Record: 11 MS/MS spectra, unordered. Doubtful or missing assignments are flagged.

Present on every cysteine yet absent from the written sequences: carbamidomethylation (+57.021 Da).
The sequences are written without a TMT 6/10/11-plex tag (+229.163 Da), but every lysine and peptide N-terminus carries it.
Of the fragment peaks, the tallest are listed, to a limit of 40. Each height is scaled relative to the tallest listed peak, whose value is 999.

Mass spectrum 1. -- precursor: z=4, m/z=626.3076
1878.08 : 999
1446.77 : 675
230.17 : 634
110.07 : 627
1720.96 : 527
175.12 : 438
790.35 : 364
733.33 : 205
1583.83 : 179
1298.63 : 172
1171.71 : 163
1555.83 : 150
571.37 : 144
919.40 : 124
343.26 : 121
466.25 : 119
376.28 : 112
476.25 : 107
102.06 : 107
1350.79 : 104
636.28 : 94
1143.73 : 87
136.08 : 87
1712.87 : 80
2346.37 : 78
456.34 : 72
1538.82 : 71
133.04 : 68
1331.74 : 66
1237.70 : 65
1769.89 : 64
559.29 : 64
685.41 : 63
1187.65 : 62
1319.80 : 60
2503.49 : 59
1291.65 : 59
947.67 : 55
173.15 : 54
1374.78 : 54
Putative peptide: LLDNEKCDHEGPCSVDR
Reliability: 99%
Matched intensity: 61%; Species: Homo sapiens
Peak identities: 175.12 [y1]; 476.25 [y4]; 636.28 [y5]; 733.33 [y6]; 790.35 [y7]; 919.40 [y8]; 343.26 [b1]; 456.34 [b2]; 571.37 [b3]; 685.41 [b4]; 1171.71 [b6]; 1331.74 [b7]; 1446.77 [b8]; 1583.83 [b9]; 1712.87 [b10]; 1769.89 [b11]; 1555.83 [a9]; 102.06 [immonium E]; 110.07 [immonium H]; 133.04 [immonium C(cam)]; 230.17 [intact tag]

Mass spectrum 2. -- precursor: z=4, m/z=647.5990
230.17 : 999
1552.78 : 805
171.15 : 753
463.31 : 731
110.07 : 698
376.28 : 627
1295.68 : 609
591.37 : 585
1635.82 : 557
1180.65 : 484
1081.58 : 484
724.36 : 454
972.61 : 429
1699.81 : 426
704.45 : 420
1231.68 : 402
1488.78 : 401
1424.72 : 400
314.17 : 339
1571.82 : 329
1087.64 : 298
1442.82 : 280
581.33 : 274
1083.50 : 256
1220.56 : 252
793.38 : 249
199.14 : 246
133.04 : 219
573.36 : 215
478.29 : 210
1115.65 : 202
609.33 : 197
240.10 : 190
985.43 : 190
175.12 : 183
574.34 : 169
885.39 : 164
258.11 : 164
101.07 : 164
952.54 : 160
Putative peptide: MSM(ox)KEVDEQM(ox)LAIQSK
Reliability: 85%
Next best: M(ox)SMKEVDEQM(ox)LAIQSK (15%)
Matched intensity: 59%
Peak identities for the leading candidate: 376.28 [y1]; 463.31 [y2]; 591.37 [y3]; 704.45 [y4]; 952.54 [b4]; 1081.58 [b5]; 1180.65 [b6]; 1295.68 [b7]; 1424.72 [b8]; 1552.78 [b9]; 1699.81 [b10]; 573.36 [y3-18]; 574.34 [y3-17]; 1231.68 [b7-64]; 1488.78 [b9-64]; 1635.82 [b10-64]; 240.10 [internal EQ-18]; 258.11 [internal EQ]; 101.07 [immonium Q]; 230.17 [intact tag]

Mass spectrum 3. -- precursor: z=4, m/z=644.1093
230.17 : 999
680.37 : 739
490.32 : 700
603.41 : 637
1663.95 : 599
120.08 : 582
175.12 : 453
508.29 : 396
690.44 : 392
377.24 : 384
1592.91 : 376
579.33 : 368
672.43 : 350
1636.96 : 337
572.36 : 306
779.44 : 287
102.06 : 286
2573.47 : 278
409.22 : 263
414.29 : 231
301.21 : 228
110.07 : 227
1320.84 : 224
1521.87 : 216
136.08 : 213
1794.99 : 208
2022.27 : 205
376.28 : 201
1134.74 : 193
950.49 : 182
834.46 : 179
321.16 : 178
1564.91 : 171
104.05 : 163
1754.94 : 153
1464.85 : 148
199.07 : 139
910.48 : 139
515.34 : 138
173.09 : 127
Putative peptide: FLLSESGSGKGAAMVTAVAYR
Reliability: 99%
Matched intensity: 77%; Species: Homo sapiens
Peak identities: 175.12 [y1]; 409.22 [y3]; 508.29 [y4]; 579.33 [y5]; 680.37 [y6]; 779.44 [y7]; 910.48 [y8]; 834.46 [y15(2+)]; 1754.94 [y16]; 377.24 [b1]; 490.32 [b2]; 603.41 [b3]; 690.44 [b4]; 1464.85 [b10]; 1521.87 [b11]; 1592.91 [b12]; 1663.95 [b13]; 1794.99 [b14]; 321.16 [y2-17]; 672.43 [b4-18]; 1564.91 [a12]; 173.09 [internal TA]; 102.06 [immonium E]; 104.05 [immonium M]; 120.08 [immonium F]; 136.08 [immonium Y]; 230.17 [intact tag]

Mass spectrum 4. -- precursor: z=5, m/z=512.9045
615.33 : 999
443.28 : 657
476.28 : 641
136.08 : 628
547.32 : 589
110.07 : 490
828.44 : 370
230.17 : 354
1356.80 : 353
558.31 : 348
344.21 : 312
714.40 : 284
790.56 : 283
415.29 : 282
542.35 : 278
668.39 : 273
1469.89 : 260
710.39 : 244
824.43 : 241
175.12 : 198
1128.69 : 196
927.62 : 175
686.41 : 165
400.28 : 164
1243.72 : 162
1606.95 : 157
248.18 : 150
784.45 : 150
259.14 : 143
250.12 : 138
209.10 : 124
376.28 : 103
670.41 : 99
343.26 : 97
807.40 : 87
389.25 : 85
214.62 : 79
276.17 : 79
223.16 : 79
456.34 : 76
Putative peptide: GGVVAGNVAHILDSNHGKK
Reliability: 99%
Matched intensity: 41%; Species: Homo sapiens
Peak identities: 376.28 [y1]; 790.56 [y3]; 927.62 [y4]; 1128.69 [y6]; 1243.72 [y7]; 1356.80 [y8]; 1469.89 [y9]; 1606.95 [y10]; 344.21 [b2]; 443.28 [b3]; 542.35 [b4]; 670.41 [b6]; 784.45 [b7]; 415.29 [a3]; 110.07 [immonium H]; 230.17 [intact tag]

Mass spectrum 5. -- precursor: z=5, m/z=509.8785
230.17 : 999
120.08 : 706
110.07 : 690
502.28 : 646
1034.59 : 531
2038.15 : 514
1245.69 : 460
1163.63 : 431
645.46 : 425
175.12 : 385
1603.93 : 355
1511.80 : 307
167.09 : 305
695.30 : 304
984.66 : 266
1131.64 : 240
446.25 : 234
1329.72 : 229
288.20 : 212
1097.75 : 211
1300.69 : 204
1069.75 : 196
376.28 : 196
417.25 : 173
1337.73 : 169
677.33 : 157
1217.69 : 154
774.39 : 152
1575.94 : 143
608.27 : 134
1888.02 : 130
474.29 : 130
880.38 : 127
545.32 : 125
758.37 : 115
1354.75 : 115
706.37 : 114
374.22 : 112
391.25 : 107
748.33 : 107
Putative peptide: SEVNDKNHEMEEIRK
Reliability: 99%
Matched intensity: 46%; Species: Homo sapiens
Peak identities: 376.28 [y1]; 645.46 [y3]; 1034.59 [y6]; 1163.63 [y7]; 1300.69 [y8]; 446.25 [b2]; 545.32 [b3]; 774.39 [b5]; 1131.64 [b6]; 1245.69 [b7]; 1511.80 [b9]; 1217.69 [a7]; 110.07 [immonium H]; 230.17 [intact tag]

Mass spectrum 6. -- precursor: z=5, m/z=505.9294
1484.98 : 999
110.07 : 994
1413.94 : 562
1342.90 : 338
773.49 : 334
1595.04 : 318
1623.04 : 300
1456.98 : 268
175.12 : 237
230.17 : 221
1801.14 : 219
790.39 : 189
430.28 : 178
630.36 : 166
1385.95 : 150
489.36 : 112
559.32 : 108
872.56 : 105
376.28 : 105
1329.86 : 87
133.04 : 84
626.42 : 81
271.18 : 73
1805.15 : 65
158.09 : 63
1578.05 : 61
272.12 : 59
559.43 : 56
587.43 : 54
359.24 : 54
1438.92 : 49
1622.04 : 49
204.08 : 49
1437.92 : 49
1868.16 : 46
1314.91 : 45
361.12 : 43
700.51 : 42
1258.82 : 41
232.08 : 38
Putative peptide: KIITVSVKEDVHLK
Reliability: 90%
Matched intensity: 27%; Species: Homo sapiens
Peak identities: 376.28 [y1]; 489.36 [y2]; 626.42 [y3]; 587.43 [b1]; 700.51 [b2]; 1801.14 [b10]; 559.43 [a1]; 110.07 [immonium H]; 230.17 [intact tag]

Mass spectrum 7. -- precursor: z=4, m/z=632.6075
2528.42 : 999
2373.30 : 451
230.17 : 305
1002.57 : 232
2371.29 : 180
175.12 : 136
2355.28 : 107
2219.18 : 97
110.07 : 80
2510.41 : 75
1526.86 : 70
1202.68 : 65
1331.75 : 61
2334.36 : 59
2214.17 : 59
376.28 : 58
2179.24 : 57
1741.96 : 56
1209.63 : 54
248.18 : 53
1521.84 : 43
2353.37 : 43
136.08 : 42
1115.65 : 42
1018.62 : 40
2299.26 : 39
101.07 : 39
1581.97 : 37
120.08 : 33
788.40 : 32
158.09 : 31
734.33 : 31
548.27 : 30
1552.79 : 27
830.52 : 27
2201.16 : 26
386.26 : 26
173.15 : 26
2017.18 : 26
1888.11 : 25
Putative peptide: GKGEGDLSQLSKQYSSR
Reliability: 90%
Matched intensity: 26%; Species: Homo sapiens
Peak identities: 175.12 [y1]; 830.52 [b4]; 1002.57 [b6]; 1115.65 [b7]; 1202.68 [b8]; 1888.11 [b12]; 2179.24 [b14]; 158.09 [y1-17]; 101.07 [immonium Q]; 136.08 [immonium Y]; 230.17 [intact tag]

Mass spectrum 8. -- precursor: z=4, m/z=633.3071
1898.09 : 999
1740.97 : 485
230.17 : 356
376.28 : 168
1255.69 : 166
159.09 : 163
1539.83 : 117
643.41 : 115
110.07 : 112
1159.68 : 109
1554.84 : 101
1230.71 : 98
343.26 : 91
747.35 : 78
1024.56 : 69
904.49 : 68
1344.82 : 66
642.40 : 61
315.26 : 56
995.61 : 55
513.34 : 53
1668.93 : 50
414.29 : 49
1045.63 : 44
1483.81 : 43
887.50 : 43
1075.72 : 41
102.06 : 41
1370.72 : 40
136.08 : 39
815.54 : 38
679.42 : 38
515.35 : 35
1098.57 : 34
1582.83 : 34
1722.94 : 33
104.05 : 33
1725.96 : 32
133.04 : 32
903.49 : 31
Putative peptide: WGCNWCVWQHLCTHK
Reliability: 90%
Matched intensity: 25%; Species: Homo sapiens
Peak identities: 376.28 [y1]; 513.34 [y2]; 887.50 [y5]; 1024.56 [y6]; 747.35 [b4]; 110.07 [immonium H]; 133.04 [immonium C(cam)]; 159.09 [immonium W]; 230.17 [intact tag]

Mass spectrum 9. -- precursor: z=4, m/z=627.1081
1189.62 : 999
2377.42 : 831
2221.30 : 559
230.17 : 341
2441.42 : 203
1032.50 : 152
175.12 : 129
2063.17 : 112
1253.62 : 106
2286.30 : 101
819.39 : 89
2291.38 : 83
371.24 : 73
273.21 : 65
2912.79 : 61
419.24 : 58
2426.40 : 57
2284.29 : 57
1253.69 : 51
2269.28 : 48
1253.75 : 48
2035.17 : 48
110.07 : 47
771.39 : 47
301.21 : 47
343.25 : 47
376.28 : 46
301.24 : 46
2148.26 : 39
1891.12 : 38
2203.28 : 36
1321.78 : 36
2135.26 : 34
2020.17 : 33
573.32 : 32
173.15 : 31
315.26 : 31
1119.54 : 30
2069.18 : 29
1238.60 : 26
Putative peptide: IVEYEKEM(ox)EKM(ox)K
Reliability: 60%
Peak identities: 376.28 [y1]; 343.25 [b1]; 315.26 [a1]; 230.17 [intact tag]

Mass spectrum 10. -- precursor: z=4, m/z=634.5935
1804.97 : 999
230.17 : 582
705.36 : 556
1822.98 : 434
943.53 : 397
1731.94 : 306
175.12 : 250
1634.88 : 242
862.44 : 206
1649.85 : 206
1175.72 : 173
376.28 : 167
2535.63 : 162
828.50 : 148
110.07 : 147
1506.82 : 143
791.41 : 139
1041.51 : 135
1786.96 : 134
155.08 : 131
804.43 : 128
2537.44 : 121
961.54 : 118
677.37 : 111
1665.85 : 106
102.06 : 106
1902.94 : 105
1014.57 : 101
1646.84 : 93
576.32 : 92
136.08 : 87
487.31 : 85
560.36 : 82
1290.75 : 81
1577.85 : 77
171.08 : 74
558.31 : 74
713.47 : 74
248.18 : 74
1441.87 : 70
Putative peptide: SASTEVPGASEDAEKNQK
Reliability: 99%
Matched intensity: 39%; Species: Homo sapiens
Peak identities: 376.28 [y1]; 1175.72 [y6]; 1290.75 [y7]; 1506.82 [y9]; 1577.85 [y10]; 1634.88 [y11]; 1731.94 [y12]; 576.32 [b4]; 705.36 [b5]; 804.43 [b6]; 487.31 [y2-17]; 558.31 [b4-18]; 677.37 [a5]; 102.06 [immonium E]; 230.17 [intact tag]

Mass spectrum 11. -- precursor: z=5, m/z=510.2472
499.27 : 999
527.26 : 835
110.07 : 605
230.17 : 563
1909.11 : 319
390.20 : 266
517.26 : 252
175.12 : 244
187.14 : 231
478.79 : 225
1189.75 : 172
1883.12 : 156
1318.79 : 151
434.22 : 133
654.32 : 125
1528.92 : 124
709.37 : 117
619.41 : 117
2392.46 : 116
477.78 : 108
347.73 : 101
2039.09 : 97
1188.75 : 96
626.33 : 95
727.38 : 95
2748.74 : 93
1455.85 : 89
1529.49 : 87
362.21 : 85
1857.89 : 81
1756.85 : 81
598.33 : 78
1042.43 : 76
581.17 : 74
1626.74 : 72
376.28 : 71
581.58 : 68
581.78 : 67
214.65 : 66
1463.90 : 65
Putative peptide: CHVTIEKDGGCNHM(ox)VCR
Reliability: 90%
Matched intensity: 63%; Species: Homo sapiens
Peak identities: 175.12 [y1]; 434.22 [y3]; 390.20 [b1]; 527.26 [b2]; 626.33 [b3]; 727.38 [b4]; 517.26 [y4-64]; 654.32 [y5-64]; 1042.43 [y9-64]; 1756.85 [y13-64]; 1857.89 [y14-64]; 709.37 [b4-18]; 362.21 [a1]; 499.27 [a2]; 598.33 [a3]; 110.07 [immonium H]; 230.17 [intact tag]

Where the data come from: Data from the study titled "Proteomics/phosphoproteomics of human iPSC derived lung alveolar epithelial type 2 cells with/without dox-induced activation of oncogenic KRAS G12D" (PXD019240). Sampled organism(s): Homo sapiens. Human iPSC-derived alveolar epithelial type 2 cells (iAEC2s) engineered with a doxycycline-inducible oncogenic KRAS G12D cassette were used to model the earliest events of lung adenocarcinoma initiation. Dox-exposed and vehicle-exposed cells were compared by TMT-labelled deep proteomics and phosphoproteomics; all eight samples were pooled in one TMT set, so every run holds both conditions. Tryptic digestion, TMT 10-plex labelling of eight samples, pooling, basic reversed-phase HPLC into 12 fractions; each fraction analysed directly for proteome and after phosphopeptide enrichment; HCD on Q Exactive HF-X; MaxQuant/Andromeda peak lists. The enzyme used for digestion was trypsin. The measurements were made on Q Exactive HF-X. Where isotope peaks gave a fragment's charge, it was converted to its singly charged m/z.